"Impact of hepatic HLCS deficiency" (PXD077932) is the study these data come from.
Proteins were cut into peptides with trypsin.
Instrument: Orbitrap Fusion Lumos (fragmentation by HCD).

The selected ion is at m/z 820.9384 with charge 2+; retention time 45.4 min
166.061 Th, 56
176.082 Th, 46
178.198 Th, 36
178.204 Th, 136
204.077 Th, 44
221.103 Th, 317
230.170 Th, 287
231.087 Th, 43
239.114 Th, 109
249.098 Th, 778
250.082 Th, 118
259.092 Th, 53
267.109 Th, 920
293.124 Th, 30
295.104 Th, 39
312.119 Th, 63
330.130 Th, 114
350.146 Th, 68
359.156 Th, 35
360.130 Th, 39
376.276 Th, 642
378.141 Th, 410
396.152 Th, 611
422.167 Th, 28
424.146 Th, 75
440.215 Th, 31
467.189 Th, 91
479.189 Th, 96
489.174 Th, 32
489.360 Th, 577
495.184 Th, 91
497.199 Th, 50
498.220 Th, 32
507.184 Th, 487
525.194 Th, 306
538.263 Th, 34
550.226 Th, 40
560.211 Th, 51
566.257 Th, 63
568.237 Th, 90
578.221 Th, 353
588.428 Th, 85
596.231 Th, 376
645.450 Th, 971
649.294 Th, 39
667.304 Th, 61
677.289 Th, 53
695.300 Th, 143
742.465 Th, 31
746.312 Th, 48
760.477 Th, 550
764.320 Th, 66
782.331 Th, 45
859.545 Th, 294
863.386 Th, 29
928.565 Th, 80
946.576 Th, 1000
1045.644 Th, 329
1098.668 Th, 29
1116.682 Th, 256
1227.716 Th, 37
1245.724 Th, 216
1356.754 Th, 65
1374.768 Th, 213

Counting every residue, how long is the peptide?
It contains 13 residues.

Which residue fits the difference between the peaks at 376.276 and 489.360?
Observed 113.084, residue mass 113.084, matched to leucine or isoleucine (L/I).

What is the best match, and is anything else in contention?
EHEEAVSVDGVLK(tmt)
Assignment confidence: 0.99
Other possibilities: none in contention

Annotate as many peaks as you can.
{"230.170": "intact tag", "239.114": "a2", "249.098": "b2-H2O", "259.092": "EE internal", "267.109": "b2", "312.119": "EEA-H2O internal", "330.130": "EEA internal", "359.156": "SVDG internal", "376.276": "y1", "378.141": "b3-H2O", "396.152": "b3", "467.189": "HEEA internal", "489.360": "y2", "497.199": "a4", "507.184": "b4-H2O", "525.194": "b4", "568.237": "a5", "578.221": "b5-H2O", "588.428": "y3", "596.231": "b5", "645.450": "y4", "667.304": "a6", "677.289": "b6-H2O", "695.300": "b6", "742.465": "y5-H2O", "760.477": "y5", "764.320": "b7-H2O", "782.331": "b7", "859.545": "y6", "863.386": "b8-H2O", "928.565": "y7-H2O", "946.576": "y7", "1045.644": "y8", "1098.668": "y9-H2O", "1116.682": "y9", "1227.716": "y10-H2O", "1245.724": "y10", "1356.754": "y11-H2O", "1374.768": "y11"}

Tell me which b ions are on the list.
b2, b3, b4, b5, b6 and b7.

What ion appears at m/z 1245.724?
At m/z 1245.724 the ion is y10, which denotes the last 10 residues (EAVSVDGVLK), charge 1+.

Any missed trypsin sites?
The peptide contains none.

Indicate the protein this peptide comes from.
S-methyl-5'-thioadenosine phosphorylase (Mtap, Q9CQ65), residues 226 to 238.